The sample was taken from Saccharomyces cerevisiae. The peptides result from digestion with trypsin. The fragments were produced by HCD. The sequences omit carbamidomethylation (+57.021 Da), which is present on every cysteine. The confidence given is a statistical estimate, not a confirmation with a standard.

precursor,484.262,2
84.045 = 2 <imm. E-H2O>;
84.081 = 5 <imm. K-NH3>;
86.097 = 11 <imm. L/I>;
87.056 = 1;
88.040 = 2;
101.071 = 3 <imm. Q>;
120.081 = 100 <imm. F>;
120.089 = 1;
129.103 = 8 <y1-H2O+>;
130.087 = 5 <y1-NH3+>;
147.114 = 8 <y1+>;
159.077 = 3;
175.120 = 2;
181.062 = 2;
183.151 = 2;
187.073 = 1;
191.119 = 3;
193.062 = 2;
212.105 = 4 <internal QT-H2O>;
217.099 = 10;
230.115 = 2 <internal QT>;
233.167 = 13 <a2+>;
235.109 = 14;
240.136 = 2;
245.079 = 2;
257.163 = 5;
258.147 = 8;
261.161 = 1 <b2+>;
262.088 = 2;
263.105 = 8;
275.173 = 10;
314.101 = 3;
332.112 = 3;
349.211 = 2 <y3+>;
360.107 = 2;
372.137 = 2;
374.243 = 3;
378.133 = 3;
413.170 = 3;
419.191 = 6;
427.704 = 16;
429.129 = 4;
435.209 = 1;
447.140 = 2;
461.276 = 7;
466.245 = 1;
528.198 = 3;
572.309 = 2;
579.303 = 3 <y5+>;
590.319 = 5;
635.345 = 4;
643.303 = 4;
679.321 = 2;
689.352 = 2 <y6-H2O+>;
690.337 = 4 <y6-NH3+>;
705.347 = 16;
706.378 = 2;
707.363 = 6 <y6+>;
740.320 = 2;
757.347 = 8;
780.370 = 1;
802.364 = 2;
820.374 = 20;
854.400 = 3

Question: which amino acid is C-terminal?
Lysine (K)

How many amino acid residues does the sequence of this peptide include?
It contains 8 residues.

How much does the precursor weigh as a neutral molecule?
966.509 Da, found by subtracting 1.00728 from the m/z and multiplying the difference by 2.

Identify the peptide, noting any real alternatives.
1. FIQTETTK 0.99